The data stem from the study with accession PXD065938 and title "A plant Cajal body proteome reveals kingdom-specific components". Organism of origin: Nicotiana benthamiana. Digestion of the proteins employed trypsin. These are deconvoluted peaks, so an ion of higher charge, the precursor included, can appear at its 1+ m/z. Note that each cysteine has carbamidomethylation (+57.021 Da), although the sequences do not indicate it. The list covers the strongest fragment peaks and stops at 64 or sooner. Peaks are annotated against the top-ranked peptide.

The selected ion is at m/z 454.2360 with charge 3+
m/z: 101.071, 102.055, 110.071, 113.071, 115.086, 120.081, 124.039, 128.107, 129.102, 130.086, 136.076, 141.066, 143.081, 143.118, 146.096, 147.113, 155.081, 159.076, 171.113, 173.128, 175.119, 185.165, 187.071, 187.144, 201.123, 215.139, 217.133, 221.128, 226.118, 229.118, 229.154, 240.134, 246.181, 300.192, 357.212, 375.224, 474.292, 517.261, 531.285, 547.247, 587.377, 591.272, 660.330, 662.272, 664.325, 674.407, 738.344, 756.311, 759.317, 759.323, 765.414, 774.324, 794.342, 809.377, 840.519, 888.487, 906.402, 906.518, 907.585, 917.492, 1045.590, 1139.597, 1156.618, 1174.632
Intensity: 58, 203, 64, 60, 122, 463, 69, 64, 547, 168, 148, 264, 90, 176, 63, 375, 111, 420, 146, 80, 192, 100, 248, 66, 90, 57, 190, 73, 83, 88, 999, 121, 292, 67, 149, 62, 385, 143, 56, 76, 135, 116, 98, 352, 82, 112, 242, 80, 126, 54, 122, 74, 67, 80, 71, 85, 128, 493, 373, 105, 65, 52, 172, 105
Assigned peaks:
147.11 → y_1 +K
246.18 → y_2 +V
375.22 → y_3 +E
474.29 → y_4 +V
587.38 → y_5 +L
674.41 → y_6 +S
917.49 → y_8 +DQ
1045.59 → y_9 +K
1174.63 → y_10 +E
187.07 → b_2 +GE
774.32 → b_7
129.10 → y_1-H2O
130.09 → y_1-NH3
229.15 → y_2-NH3
357.21 → y_3-H2O
1156.62 → y_10-H2O
756.31 → b_7-H2O
159.08 → a_2
300.19 → int. SLV
101.07 → Imm-Q
102.06 → Imm-E
Putative peptide: GEEKDQSLVEVK
Match confidence: near certain
Also possible: none
Elemental formula: C57H97N15O23 | Mass error: -1.5 ppm | Backbone bonds with an ion: 9 of 11 | Measured neutral mass: 1359.686 Da